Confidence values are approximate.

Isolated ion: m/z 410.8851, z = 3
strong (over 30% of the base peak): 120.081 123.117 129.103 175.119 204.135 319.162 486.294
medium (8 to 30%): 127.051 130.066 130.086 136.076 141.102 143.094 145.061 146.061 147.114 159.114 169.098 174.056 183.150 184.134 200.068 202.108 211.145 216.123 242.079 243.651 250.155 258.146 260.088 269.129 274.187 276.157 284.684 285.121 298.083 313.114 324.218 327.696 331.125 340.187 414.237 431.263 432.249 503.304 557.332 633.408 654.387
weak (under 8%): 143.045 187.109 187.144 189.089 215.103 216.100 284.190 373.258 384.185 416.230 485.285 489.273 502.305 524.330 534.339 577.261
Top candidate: VN(deam)SGAFPAPIEK (0.98)
Chemical formula: C56H87N13O18
Measured neutral mass: 1229.633 Da
Residues whose order the peaks leave open: V1-N2, S3-F6, P9-I10
Peak labels:
147.11 → y1
276.16 → y2
486.29 → y4
243.65 → y4²⁺
557.33 → y5
654.39 → y6
327.70 → y6²⁺
215.10 → b2
577.26 → b6
129.10 → y1-H2O
130.09 → y1-NH3
258.15 → y2-H2O
187.11 → a2
216.10 → int(SGA)
242.08 → int(N(deam)SG-H2O)
260.09 → int(N(deam)SG)
331.13 → int(N(deam)SGA)
340.19 → int(PIE)
120.08 → imm F

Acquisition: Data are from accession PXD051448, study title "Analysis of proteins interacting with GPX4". Organism of origin: Homo sapiens. The sample: strain: A375; material: cell lysate; genotype: empty vector; extract: anti-Flag immunoprecipitation. The protein sample was treated with trypsin for digestion. Fragment spectra were generated by HCD and measured on LTQ Orbitrap.